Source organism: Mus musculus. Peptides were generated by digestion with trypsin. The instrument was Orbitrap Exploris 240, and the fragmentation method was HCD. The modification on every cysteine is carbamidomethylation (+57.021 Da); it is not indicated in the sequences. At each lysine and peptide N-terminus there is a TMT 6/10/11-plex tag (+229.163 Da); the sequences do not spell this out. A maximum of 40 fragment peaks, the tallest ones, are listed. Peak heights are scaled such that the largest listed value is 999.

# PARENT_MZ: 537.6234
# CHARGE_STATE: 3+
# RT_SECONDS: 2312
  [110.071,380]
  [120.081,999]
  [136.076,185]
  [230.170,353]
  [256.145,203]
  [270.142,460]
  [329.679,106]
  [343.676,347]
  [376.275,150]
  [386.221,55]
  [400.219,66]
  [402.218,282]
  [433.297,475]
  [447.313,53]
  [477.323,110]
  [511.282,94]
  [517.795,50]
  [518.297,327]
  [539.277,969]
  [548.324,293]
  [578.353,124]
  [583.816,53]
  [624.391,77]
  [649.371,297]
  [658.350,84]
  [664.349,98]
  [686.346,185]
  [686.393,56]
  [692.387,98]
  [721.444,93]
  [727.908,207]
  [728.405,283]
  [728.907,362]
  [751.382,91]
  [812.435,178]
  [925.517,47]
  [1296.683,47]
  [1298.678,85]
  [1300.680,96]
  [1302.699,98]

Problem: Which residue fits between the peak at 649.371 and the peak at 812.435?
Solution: Subtraction gives 163.064, which matches the residue mass of tyrosine (Y) (163.063).

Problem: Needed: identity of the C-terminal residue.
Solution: K, that is, lysine.

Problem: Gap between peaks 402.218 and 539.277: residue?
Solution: Observed 137.059, residue mass 137.059, matched to histidine (H).

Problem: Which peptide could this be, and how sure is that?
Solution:
1. GDHFLYTN[+0.9840]GK (confidence 0.99)

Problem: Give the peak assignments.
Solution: [(110.071, "Imm-H"), (120.081, "Imm-F"), (136.076, "Imm-Y"), (230.170, "cleaved tag"), (270.142, "b3²⁺"), (343.676, "b4²⁺"), (376.275, "y1"), (400.219, "b5²⁺"), (402.218, "b2"), (433.297, "y2"), (511.282, "a3"), (539.277, "b3"), (548.324, "y3"), (649.371, "y4"), (658.350, "a4"), (686.346, "b4"), (812.435, "y5"), (925.517, "y6")]

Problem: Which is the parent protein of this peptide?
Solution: WD repeat-containing protein 1 (Wdr1, O88342), residues 29 to 38.